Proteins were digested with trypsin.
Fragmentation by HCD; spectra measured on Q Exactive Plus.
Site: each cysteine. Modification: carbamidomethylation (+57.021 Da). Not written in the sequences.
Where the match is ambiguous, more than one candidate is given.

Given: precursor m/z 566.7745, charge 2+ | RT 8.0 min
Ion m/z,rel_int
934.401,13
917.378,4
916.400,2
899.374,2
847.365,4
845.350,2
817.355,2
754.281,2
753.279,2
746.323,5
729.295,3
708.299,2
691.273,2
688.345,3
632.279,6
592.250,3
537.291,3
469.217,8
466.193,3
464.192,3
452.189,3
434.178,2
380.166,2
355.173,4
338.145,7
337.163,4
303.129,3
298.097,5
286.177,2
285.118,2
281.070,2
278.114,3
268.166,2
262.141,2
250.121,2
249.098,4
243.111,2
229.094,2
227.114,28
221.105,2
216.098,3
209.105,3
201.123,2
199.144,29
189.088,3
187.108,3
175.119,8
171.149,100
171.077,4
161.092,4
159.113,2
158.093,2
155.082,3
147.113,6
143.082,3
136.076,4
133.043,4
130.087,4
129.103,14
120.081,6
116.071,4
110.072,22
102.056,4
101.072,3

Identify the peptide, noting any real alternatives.
VVSTNYNQHA - 99%

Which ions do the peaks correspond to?
imm. Q 101.072, imm. H 110.072, imm. Y 136.076, int. VS-CO 159.113, int. ST-CO 161.092, int. ST-H2O 171.077, a2 171.149, int. VS 187.108, int. ST 189.088, b2 199.144, y2-H2O 209.105, int. TN 216.098, y2 227.114, int. NQ 243.111, int. NY-CO 250.121, b3-H2O 268.166, int. NY 278.114, int. STN-H2O 285.118, b3 286.177, int. STN 303.129, y3-H2O 337.163, y3-NH3 338.145, y3 355.173, int. NQH 380.166, y4-NH3 452.189, int. STNY 466.193, y4 469.217, y5 632.279, y6-NH3 729.295, y6 746.323, y7 847.365, y8-H2O 916.400, y8-NH3 917.378, y8 934.401

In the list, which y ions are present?
y2, y3, y4, y5, y6, y7 and y8.

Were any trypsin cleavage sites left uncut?
None were missed.